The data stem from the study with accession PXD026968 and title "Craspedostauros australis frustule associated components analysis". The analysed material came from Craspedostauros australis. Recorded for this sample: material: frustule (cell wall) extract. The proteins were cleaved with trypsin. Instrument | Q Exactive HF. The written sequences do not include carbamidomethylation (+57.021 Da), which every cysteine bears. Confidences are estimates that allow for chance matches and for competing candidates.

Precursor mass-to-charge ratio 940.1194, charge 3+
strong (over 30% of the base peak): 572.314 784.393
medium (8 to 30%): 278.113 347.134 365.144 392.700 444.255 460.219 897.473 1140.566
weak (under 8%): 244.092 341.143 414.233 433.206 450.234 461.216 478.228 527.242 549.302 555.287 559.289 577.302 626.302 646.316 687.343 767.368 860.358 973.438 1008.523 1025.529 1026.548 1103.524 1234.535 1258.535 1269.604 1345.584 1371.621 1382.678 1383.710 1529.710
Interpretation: YNSIVSPDNLWM[Oxidation]LEDQLPDQPTAR
Assignment confidence: 99%
Next best: none found
Monoisotopic mass: 2817.3280 Da | Matched intensity: 91% | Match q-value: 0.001 | Source protein: VWFD domain-containing protein (CAUS1442_LOCUS2812, A0A7R9WQ56) | Organism: Craspedostauros australis | Order not fixed by the main ion series: Y1-N2, S6-L10, P21-R24
Explained peaks: 244.09: int. DQ, 278.11: b2, 341.14: int. PDQ, 347.13: b3-H2O, 365.14: b3, 392.70: y7^2+, 414.23: int. NSIV, 444.26: y4, 450.23: a4, 460.22: b4-H2O, 478.23: b4, 549.30: a5, 555.29: y5-NH3, 559.29: b5-H2O, 572.31: y5, 577.30: b5, 626.30: y11-H2O^2+, 646.32: b6-H2O, 687.34: y6, 767.37: y7-NH3, 784.39: y7, 897.47: y8, 973.44: b9-NH3, 1008.52: y9-NH3, 1025.53: y9, 1103.52: b10, 1140.57: y10, 1269.60: y11, 1382.68: y12, 1529.71: y13